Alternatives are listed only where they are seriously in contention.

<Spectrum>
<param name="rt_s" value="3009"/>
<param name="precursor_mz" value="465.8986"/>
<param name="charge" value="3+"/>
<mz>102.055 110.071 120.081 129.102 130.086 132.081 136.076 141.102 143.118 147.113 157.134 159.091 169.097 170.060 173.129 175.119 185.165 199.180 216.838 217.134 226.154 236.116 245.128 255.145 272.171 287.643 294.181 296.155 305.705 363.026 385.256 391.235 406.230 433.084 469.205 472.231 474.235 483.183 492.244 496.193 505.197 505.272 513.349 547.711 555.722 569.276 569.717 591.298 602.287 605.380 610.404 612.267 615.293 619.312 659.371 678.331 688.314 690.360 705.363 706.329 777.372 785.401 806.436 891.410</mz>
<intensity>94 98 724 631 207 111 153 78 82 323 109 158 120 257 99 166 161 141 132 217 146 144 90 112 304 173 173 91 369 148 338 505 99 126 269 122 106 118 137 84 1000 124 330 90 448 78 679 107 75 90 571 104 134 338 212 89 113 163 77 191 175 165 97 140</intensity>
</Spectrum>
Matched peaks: 147.113 y1 +K | 294.181 y2 +F | 391.235 y3 +P | 505.272 y4 +N | 619.312 y5 +N | 690.360 y6 +A | 472.231 b3 +WRE | 706.329 b5 +FS | 777.372 b6 +A | 891.410 b7 +N | 129.102 y1-H2O | 130.086 y1-NH3 | 602.287 y5-NH3 | 688.314 b5-H2O | 678.331 a5 | 102.055 imm E | 120.081 imm F | 159.091 imm W
Best candidate: WREFSANNPFK (prob. 0.99)
Elemental formula: C65H90N18O17
Calculated mass: 1394.6731 Da
Precursor mass error: +0.6 ppm
Precursor neutral mass: 1394.674 Da

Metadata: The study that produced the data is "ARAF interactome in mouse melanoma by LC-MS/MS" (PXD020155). The sample was obtained from Mus musculus. Sample conditions: strain: NRAS-mutated mouse melanoma cells; material: cultured melanoma cells; medium: HAM F-12 with 10% fetal bovine serum; extract: anti-ARAF immunoprecipitation, on-bead tryptic digest. Protease used: trypsin. Setup: Q Exactive HF-X, HCD.